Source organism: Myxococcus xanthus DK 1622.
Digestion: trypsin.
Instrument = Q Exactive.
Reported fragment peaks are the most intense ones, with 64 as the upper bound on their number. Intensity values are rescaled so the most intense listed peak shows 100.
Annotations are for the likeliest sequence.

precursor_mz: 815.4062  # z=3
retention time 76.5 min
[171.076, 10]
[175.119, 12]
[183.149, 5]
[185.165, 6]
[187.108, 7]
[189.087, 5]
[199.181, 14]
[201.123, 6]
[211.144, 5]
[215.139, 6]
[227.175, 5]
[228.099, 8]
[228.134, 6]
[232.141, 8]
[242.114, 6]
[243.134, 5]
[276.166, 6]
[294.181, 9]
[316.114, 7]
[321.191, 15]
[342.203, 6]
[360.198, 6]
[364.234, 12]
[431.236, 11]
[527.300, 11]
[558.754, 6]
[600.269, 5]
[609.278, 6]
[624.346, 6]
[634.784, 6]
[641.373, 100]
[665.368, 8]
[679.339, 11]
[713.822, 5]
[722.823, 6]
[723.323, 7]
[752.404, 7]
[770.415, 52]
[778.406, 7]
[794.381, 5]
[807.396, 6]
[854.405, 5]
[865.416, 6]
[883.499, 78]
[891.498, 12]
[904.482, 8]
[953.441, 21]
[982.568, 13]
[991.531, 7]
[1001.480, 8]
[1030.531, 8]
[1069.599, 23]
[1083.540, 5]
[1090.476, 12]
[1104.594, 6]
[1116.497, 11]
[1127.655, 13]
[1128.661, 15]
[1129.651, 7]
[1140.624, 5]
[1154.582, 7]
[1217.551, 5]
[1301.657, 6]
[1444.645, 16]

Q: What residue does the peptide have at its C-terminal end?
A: Arginine (R)

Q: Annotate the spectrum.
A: 171.076 int TS-H2O, 175.119 y1, 183.149 int PL-CO, 187.108 int SV, 189.087 int TS, 199.181 a2, 211.144 int PL, 215.139 int IE-CO, 227.175 b2, 232.141 y2, 243.134 int IE, 321.191 y6²⁺, 342.203 int VIE, 360.198 y3, 364.234 b3, 431.236 y4, 527.300 b4, 558.754 b9²⁺, 600.269 b10-H2O²⁺, 609.278 b10²⁺, 624.346 b5, 641.373 y6, 722.823 b13-H2O²⁺, 723.323 b13-H2O²⁺ isotope, 752.404 y7-H2O, 770.415 y7, 854.405 b7, 883.499 y8, 982.568 y9, 1001.480 b8, 1069.599 y10, 1116.497 b9, 1217.551 b10, 1444.645 b13-H2O

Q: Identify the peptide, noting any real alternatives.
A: LIHYPDDFDTSASVIEPLAQGR
Confidence in the match: 0.99
Other possibilities: none found

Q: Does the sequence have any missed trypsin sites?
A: No, none.

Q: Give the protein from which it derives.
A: Metallo-beta-lactamase family protein (MXAN_5359, Q1D1G4), residues 223 to 244.

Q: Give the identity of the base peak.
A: Identity of m/z 641.373: y6 - the last 6 residues (PLAQGR), charge 1+.

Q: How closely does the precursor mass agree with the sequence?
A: Calculated m/z: 815.4079; error: -2.1 ppm.